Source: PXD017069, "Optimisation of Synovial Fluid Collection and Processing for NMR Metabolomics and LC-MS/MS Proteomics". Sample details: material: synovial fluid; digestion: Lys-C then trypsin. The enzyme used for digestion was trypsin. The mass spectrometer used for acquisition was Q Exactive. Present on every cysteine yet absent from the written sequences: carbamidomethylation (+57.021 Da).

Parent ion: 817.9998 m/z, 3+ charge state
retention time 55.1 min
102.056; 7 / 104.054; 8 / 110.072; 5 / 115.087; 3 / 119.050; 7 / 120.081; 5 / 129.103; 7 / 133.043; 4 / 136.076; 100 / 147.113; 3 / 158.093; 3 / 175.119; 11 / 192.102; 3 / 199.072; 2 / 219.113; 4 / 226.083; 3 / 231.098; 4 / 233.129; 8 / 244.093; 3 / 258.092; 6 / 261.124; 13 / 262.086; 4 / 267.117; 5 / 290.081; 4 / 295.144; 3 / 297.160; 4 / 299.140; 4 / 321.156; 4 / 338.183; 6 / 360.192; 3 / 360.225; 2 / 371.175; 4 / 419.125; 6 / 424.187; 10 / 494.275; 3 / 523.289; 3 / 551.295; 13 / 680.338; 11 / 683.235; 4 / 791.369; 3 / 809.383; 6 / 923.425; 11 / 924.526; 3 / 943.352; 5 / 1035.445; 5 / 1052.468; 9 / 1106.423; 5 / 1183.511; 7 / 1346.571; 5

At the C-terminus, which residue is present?
Arginine, R.

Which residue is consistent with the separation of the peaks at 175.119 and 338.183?
The spacing comes out at 163.064. That corresponds to tyrosine (Y), residue mass 163.063.

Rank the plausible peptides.
YTCEEPYYYMENEEGGVYR
Reliability: 99%

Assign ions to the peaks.
imm E: 102.056
imm M: 104.054
imm C(cam): 133.043
imm Y: 136.076
y1-NH3: 158.093
y1: 175.119
int(EN-H2O): 226.083
int(PY-CO): 233.129
int(EN): 244.093
int(PY): 261.124
int(TC): 262.086
int(CE): 290.081
y2-NH3: 321.156
y2: 338.183
int(CEE): 419.125
int(PYY): 424.187
y4: 494.275
y5: 551.295
y6: 680.338
b5: 683.235
y7-H2O: 791.369
y7: 809.383
y8: 923.425
b7: 943.352
y9-NH3: 1035.445
y9: 1052.468
b8: 1106.423
y10: 1183.511
y11: 1346.571

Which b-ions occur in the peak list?
b5, b7 and b8.

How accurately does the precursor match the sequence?
The m/z should be 817.9963 in theory, so the error is +4.3 ppm.

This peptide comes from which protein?
Complement C1s subcomponent (C1S, A0A9L0SXE9), residues 405 to 423.